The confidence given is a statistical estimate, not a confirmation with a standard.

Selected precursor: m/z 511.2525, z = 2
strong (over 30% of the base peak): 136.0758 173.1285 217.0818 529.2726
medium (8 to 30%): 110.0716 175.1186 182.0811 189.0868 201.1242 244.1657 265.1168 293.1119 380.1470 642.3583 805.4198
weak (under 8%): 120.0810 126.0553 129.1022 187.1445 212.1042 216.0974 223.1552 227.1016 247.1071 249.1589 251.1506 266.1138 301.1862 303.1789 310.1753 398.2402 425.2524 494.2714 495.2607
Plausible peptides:
#1 SEYIPEGAR (prob. 98%)
PTMs: none | Theoretical neutral mass: 1020.4876 Da | Precursor mass error: +2.8 ppm | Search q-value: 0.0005 | Protein match: Probable beta-glucosidase A (bglA, Q4WJJ3) | Protein positions: 743-751 | Measured neutral mass: 1020.490 Da
Fragment assignments:
ion	m/z
y1	175.1186
y3	303.1789
y5	529.2726
y6	642.3583
y7	805.4198
b2	217.0818
b3	380.1470
a2	189.0868
internal-PE	227.1016
internal-EY-CO	265.1168
internal-EY	293.1119
imm(Y)	136.0758

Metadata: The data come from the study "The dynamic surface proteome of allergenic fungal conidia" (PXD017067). Proteolytic enzyme: trypsin. Instrument for these spectra: Q Exactive.